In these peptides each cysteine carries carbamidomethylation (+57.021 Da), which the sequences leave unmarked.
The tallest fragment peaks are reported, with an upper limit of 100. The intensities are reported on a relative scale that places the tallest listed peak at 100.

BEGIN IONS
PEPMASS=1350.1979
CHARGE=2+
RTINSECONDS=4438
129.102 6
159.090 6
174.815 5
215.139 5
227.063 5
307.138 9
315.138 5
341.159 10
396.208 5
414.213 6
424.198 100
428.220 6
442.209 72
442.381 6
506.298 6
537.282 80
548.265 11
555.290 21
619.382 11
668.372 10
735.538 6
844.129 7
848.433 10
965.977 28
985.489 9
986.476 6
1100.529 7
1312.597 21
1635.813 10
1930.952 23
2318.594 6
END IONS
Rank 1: (+26.02)-AGWTIITPPTPIIPDDHPLWMSSK
Chance of being right: 0.40
Precursor neutral mass: 2698.381 Da
Assigned peaks: 129.102 (y1-H2O) | 159.090 (immonium W) | 215.139 (int. TI) | 341.159 (b3) | 414.213 (a4) | 424.198 (b4-H2O) | 442.209 (b4) | 506.298 (int. PPTPI) | 537.282 (b5-H2O) | 555.290 (b5) | 619.382 (int. PPTPII) | 668.372 (b6) | 848.433 (y7) | 965.977 (y17++) | 985.489 (y8) | 1100.529 (y9) | 1312.597 (y11) | 1635.813 (y14) | 1930.952 (y17)

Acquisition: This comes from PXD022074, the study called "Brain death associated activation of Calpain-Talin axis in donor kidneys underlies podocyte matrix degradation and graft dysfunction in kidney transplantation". This sample is of Homo sapiens origin. Sample details: run type: fraction series; material: kidney cortex biopsy, pooled; fraction: gel slice 14. Protein digestion was performed with trypsin. Which instrument? Q Exactive HF.